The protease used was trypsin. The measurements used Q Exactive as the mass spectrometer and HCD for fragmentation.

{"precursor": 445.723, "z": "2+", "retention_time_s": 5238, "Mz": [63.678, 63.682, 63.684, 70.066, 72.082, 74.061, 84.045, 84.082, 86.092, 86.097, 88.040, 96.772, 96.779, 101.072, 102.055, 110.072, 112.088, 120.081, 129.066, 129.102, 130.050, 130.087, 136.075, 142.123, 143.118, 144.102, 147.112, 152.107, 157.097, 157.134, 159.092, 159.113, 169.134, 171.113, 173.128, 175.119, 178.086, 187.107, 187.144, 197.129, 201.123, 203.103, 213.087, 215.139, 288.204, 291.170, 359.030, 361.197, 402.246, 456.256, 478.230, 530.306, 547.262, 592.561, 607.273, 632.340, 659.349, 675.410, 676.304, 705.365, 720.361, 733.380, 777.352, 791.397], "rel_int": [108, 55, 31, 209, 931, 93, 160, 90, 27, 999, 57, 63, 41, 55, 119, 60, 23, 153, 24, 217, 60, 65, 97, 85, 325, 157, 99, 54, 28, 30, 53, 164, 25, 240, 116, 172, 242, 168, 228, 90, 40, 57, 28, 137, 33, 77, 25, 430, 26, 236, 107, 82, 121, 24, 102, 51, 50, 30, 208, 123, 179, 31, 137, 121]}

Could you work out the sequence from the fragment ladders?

For precursor m/z 445.723 and charge 2+: neutral mass 889.431 Da.

y ladder, starting at 19.018 for water plus a proton, read from the C-terminus:
y1 175.119: +156.101 = R
y2 361.197: +186.078 = W
y 547.262: +186.065 = a gap that may be W, or A + D, or E + G (this step gives no order)
y 676.304: +129.042 = E
y 777.352: +101.048 = T
Remaining mass between the last y ion and MH+: 113.09 = L/I

Result: LTE<186.065>WR, incomplete where a mass is shown. Read L as L or I.

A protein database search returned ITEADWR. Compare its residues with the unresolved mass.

186.065 = AD (calculated 186.064)
Calculated mass 889.429 Da; observed 889.431 Da.

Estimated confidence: high
Interpreted peaks:
Imm-T 74.061
Imm-E-18 84.045
Imm-L/I 86.097
Imm-D 88.040
Imm-E 102.055
Imm-R-17 112.088
Imm-W 159.092
y1 175.119
a2 187.144
b2-18 197.129
b2 215.139
y2 361.197
y4 547.262
y5 676.304
y6 777.352